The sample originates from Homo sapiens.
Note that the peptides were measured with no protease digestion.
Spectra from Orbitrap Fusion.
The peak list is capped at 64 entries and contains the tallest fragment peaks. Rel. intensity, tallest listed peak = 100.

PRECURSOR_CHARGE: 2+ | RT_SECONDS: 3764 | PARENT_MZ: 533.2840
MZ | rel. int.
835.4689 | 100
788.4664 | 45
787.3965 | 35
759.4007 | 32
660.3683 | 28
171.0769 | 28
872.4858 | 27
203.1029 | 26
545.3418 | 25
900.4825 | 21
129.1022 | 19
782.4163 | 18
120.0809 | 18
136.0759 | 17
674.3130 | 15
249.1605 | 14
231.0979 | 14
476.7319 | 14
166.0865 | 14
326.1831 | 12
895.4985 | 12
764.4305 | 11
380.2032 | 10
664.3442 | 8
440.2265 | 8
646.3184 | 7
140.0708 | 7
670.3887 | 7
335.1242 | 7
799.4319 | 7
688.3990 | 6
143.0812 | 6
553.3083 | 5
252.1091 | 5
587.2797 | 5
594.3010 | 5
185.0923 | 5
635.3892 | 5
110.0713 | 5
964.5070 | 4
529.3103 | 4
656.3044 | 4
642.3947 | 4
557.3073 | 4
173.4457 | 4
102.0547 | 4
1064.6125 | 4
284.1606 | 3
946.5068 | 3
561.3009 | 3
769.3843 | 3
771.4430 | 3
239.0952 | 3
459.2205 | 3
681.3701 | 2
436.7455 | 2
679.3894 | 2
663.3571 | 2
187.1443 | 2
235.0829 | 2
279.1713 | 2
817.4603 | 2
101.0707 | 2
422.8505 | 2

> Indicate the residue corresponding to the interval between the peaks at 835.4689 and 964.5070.
That is a gap of 129.0381, so it matches glutamate (E) (residue mass 129.0426).

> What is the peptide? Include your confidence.
TEAERSLLF, probability 0.99

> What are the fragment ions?
102.0547 (imm. E) | 120.0809 (imm. F) | 166.0865 (y1) | 203.1029 (a2) | 231.0979 (b2) | 279.1713 (y2) | 587.2797 (b5) | 635.3892 (y5) | 646.3184 (a6) | 656.3044 (b6-H2O) | 674.3130 (b6) | 759.4007 (a7) | 764.4305 (y6) | 769.3843 (b7-H2O) | 787.3965 (b7) | 817.4603 (y7-H2O) | 835.4689 (y7) | 872.4858 (a8) | 900.4825 (b8) | 946.5068 (y8-H2O) | 964.5070 (y8)

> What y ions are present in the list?
y1, y2, y5, y6, y7 and y8.

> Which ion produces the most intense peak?
m/z 835.4689 is identified as y7, representing the last 7 residues (AERSLLF), charge 1+.

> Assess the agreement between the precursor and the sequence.
The theoretical m/z is 533.2824, which gives an error of +3.0 ppm.

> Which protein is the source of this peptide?
Ubiquitin carboxyl-terminal hydrolase 1 (USP1, O94782), residues 513 to 521.